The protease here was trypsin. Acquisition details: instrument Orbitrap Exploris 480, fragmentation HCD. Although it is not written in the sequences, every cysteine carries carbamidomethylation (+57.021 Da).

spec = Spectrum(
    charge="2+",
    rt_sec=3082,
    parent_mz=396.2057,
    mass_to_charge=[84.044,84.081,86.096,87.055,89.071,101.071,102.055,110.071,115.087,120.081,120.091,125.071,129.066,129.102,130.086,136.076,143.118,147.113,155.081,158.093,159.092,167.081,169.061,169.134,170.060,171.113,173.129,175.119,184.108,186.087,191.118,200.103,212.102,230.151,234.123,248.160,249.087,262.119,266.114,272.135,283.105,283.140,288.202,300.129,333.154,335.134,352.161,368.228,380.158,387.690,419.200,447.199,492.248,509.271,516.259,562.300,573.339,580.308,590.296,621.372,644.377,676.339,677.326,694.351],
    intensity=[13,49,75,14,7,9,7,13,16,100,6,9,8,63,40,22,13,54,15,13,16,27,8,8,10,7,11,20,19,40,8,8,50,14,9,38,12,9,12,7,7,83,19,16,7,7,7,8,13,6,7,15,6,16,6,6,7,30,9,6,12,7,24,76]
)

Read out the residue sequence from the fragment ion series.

Charge 2+ and m/z 396.2057 put the neutral mass of the precursor at 790.397 Da.

From the C-terminus, the y series, with water plus one proton (19.018) as its origin:
y1 147.113: +128.095 = K
y2 248.160: +101.047 = T
y4 509.271: +261.111 = a gap that fits F + N (order open)
y5 580.308: +71.037 = A
y6 694.351: +114.043 = N
From the final y ion to the full peptide (MH+): 97.05 = P

Start at 1.007 (a proton) and follow the b series from the N-terminus:
b2 212.102: +211.095 = a gap that fits N + P (order open)
b3 283.140: +71.038 = A

That gives PNA[gap 261.111]TK; these steps do not settle the rest.

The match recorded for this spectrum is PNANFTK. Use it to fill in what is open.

NF accounts for the 261.111 gap (calc. 261.111).
Peptide mass: 790.397 Da (calculated).

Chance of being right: 98%
Ion assignments: 84.081 is imm K-NH3, 87.055 is imm N, 120.081 is imm F, 129.102 is y_1-H2O, 130.086 is y_1-NH3, 147.113 is y_1, 158.093 is internal-NA-CO, 184.108 is a_2, 186.087 is internal-NA, 212.102 is b_2, 230.151 is y_2-H2O, 234.123 is internal-NF-CO, 248.160 is y_2, 262.119 is internal-NF, 266.114 is b_3-NH3, 283.140 is b_3, 300.129 is internal-NAN, 333.154 is internal-ANF, 380.158 is b_4-NH3, 387.690 is parent-NH3^2, 447.199 is internal-NANF, 492.248 is y_4-NH3, 509.271 is y_4, 562.300 is y_5-H2O, 580.308 is y_5, 676.339 is y_6-H2O, 677.326 is y_6-NH3, 694.351 is y_6